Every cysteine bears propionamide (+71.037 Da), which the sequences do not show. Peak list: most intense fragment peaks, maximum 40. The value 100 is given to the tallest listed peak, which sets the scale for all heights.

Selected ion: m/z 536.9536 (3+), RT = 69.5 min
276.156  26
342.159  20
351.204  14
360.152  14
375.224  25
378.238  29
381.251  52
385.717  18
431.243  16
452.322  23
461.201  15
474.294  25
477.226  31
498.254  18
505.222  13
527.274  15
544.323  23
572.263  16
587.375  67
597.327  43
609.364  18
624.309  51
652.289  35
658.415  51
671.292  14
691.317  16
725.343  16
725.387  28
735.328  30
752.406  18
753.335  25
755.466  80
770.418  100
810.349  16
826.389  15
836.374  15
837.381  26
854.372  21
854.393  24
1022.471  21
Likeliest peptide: YGFHFTTPALVVEK 99%
Chemical formula: C78H113N17O20; Explained intensity: 55%; Backbone bonds with an ion: 9 of 13; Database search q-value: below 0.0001; Protein's organism: Homo sapiens; Specificity: one end was not made by the enzyme; Order not fixed by the main ion series: Y1-H4, E13-K14
Interpreted peaks:
- y2, 276.16
- internal GFH, 342.16
- y3, 375.22
- y7^2, 378.24
- internal PALV, 381.25
- y4, 474.29
- a4, 477.23
- b4, 505.22
- y5, 587.38
- internal PALVVE, 609.36
- b5, 652.29
- y6, 658.42
- a6, 725.34
- b6-18, 735.33
- b6, 753.34
- y7, 755.47
- a7, 826.39
- b7-18, 836.37
- b7, 854.39
- b9, 1022.47

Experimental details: The sample analysed here came from Homo sapiens. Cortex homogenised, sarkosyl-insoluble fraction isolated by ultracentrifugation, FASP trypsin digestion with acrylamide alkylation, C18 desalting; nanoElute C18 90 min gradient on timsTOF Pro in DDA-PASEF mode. Conditions of this sample: material: cerebral cortex; clinical group: Alzheimer disease; extract: sarkosyl-insoluble fraction. Proteins were cut into peptides with trypsin. Spectrometer: timsTOF Pro.